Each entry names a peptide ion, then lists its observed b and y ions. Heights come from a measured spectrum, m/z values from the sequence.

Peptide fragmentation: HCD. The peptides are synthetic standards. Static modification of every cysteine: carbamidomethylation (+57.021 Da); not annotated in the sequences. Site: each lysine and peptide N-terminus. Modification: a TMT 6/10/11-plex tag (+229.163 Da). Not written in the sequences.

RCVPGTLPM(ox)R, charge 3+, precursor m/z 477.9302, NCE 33
	175.119 46% <y1>
	193.639 9% <b1^2>
	210.107 3% <y3^2>
	273.655 38% <b2^2>
	323.189 22% <b3^2>
	371.715 10% <b4^2>
	386.271 4% <b1>
	394.210 15% <y7^2>
	400.226 11% <b5^2>
	419.207 21% <y3>
	450.750 46% <b6^2>
	507.292 100% <b7^2>
	532.291 6% <y4>
	555.818 16% <b8^2>
	629.336 21% <b9^2>
	633.339 6% <y5>
	645.370 7% <b3>
	690.360 11% <y6>
	787.413 16% <y7>
	900.492 6% <b6>
	1013.576 5% <b7>

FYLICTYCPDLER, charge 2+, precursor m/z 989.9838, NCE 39
	175.119 69% <y1>
	304.162 9% <y2>
	377.239 80% <b1>
	417.246 100% <y3>
	532.273 3% <y4>
	540.302 85% <b2>
	629.325 21% <y5>
	653.386 78% <b3>
	766.470 32% <b4>
	789.356 7% <y6>
	926.501 20% <b5>
	952.419 7% <y7>
	1027.548 10% <b6>
	1053.467 10% <y8>
	1190.612 5% <b7>
	1213.498 18% <y9>
	1326.582 18% <y10>
	1350.642 4% <b8>
	1439.666 8% <y11>
	1602.729 7% <y12>

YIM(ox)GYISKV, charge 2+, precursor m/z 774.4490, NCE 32
	393.234 100% <b1>
	475.344 26% <y2>
	506.318 63% <b2>
	562.376 46% <y3>
	653.353 16% <b3>
	675.460 31% <y4>
	710.374 6% <b4>
	715.910 27% <b8^2>
	838.524 14% <y5>
	873.438 14% <b5>
	895.545 47% <y6>
	986.522 13% <b6>
	1042.580 15% <y7>
	1155.665 13% <y8>

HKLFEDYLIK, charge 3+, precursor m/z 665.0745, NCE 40
	362.747 25% <b2^2>
	367.229 18% <b1>
	376.276 55% <y1>
	419.289 18% <b3^2>
	489.360 36% <y2>
	492.823 12% <b4^2>
	557.345 14% <b5^2>
	602.444 19% <y3>
	614.858 100% <b6^2>
	696.390 27% <b7^2>
	724.487 5% <b2>
	752.932 13% <b8^2>
	765.507 29% <y4>
	809.474 2% <b9^2>
	813.997 8% <y9^2>
	837.571 3% <b3>
	880.534 11% <y5>
	984.639 2% <b4>
	1009.577 8% <y6>
	1113.682 2% <b5>
	1156.645 10% <y7>
	1228.709 10% <b6>
	1269.729 8% <y8>
	1391.772 3% <b7>
	1504.856 2% <b8>

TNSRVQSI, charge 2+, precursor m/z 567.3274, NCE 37
	132.102 39% <y1>
	219.134 87% <y2>
	331.218 37% <b1>
	344.701 100% <b4^2>
	345.201 11% <y6^2>
	347.193 13% <y3>
	394.235 26% <b5^2>
	445.261 54% <b2>
	458.264 78% <b6^2>
	501.780 72% <b7^2>
	532.293 46% <b3>
	602.362 13% <y5>
	688.394 11% <b4>
	689.394 30% <y6>
	803.437 57% <y7>

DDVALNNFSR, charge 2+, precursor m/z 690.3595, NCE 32
	175.119 45% <y1>
	262.151 6% <y2>
	345.197 34% <b1>
	409.219 6% <y3>
	460.224 100% <b2>
	523.262 7% <y4>
	559.292 32% <b3>
	630.330 62% <b4>
	637.305 11% <y5>
	743.414 45% <b5>
	750.389 14% <y6>
	821.426 30% <y7>
	857.457 32% <b6>
	920.495 69% <y8>
	971.500 30% <b7>
	1035.522 34% <y9>
	1118.568 9% <b8>

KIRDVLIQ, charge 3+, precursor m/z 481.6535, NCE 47
	147.076 54% <y1>
	260.160 5% <y2>
	294.218 10% <b1^2>
	350.760 10% <b2^2>
	428.810 13% <b3^2>
	486.324 100% <b4^2>
	535.858 21% <b5^2>
	587.428 3% <b1>
	592.400 3% <b6^2>

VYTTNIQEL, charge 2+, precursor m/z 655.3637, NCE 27
	132.102 9% <y1>
	261.145 10% <y2>
	329.239 5% <b1>
	389.203 11% <y3>
	492.302 4% <b2>
	593.350 16% <b3>
	694.397 16% <b4>
	808.440 100% <b5>
	921.524 67% <b6>
	1049.583 40% <b7>
	1178.625 3% <b8>

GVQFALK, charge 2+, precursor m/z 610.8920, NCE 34
	287.192 49% <b1>
	376.276 100% <y1>
	386.260 81% <b2>
	489.360 60% <y2>
	514.319 84% <b3>
	560.397 66% <y3>
	661.387 56% <b4>
	707.465 60% <y4>
	732.424 73% <b5>
	835.524 46% <y5>
	845.508 47% <b6>
	934.592 13% <y6>

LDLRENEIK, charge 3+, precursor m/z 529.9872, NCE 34
	343.254 7% <b1>
	364.237 3% <b4^2>
	376.276 28% <y1>
	458.281 64% <b2>
	485.780 2% <b6^2>
	489.360 16% <y2>
	509.298 1% <y6^2>
	550.301 8% <b7^2>
	565.840 100% <y7^2>
	571.365 7% <b3>
	606.843 2% <b8^2>
	618.402 6% <y3>
	623.354 5% <y8^2>
	732.445 6% <y4>
	861.488 6% <y5>
	1099.594 1% <b7>

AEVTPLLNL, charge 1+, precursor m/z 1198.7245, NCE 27
	301.207 4% <b1>
	359.229 2% <y3>
	430.250 14% <b2>
	529.318 32% <b3>
	569.366 23% <y5>
	630.366 100% <b4>
	670.413 8% <y6>
	727.419 1% <b5>
	840.503 32% <b6>
	898.524 1% <y8>
	953.587 47% <b7>
	1067.630 22% <b8>

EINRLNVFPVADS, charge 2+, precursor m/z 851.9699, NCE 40
	106.050 6% <y1>
	221.077 17% <y2>
	292.114 4% <y3>
	359.213 60% <b1>
	391.182 3% <y4>
	472.297 31% <b2>
	485.288 100% <b6^2>
	488.235 24% <y5>
	534.822 60% <b7^2>
	586.340 24% <b3>
	608.356 80% <b8^2>
	656.882 90% <b9^2>
	706.417 21% <b10^2>
	741.935 5% <b11^2>
	742.441 21% <b4>
	799.449 15% <b12^2>
	855.525 4% <b5>
	969.568 28% <b6>
	1068.636 19% <b7>
	1215.705 15% <b8>
	1231.643 5% <y11>
	1344.727 7% <y12>